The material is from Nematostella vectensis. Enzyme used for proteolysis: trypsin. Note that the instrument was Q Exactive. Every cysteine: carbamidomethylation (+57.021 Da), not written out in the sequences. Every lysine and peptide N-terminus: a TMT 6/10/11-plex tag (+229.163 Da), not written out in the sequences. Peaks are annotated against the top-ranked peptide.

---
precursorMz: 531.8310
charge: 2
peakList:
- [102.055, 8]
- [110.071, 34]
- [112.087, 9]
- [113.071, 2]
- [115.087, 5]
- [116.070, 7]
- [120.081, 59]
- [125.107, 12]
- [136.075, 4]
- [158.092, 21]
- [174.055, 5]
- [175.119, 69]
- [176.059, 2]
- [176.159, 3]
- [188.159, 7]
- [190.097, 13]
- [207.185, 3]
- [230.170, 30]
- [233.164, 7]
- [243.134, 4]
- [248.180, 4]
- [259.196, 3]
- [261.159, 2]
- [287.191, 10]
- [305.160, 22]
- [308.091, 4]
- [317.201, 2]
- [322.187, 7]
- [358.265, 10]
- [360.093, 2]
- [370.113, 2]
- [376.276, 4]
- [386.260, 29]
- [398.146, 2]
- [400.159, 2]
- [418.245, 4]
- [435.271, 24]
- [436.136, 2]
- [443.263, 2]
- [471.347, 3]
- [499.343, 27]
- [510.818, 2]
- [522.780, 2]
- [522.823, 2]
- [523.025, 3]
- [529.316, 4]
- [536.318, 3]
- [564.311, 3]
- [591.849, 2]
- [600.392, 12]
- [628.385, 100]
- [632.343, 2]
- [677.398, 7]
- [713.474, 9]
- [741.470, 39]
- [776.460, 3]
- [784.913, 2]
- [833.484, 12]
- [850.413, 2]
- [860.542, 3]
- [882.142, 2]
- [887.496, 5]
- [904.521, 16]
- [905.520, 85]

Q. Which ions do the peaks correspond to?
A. 175.12 y1 +R, 322.19 y2 +F, 435.27 y3 +L, 564.31 y4 +E, 677.40 y5 +I, 776.46 y6 +V, 287.19 b1 +G, 386.26 b2 +V, 499.34 b3 +I, 628.39 b4 +E, 741.47 b5 +L, 158.09 y1-NH3, 305.16 y2-NH3, 418.25 y3-NH3, 259.20 a1, 358.27 a2, 471.35 a3, 600.39 a4, 713.47 a5, 522.82 p-H2O²⁺, 233.16 internal-LF-CO, 243.13 internal-IE, 261.16 internal-LF, 102.06 immonium E, 112.09 immonium R-NH3, 120.08 immonium F, 230.17 cleaved tag

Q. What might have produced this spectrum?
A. GVIELFR (firm)

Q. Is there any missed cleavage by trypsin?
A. None present.

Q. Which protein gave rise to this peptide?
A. Uncharacterized protein (NEMVEDRAFT_v1g201071, A7RRK4), residues 48 to 54.

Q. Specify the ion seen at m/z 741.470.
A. m/z 741.470 is due to b5, that is, the first 5 residues (GVIEL), charge 1+.

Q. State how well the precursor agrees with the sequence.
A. The error is +3.6 ppm, given a calculated m/z of 531.8291.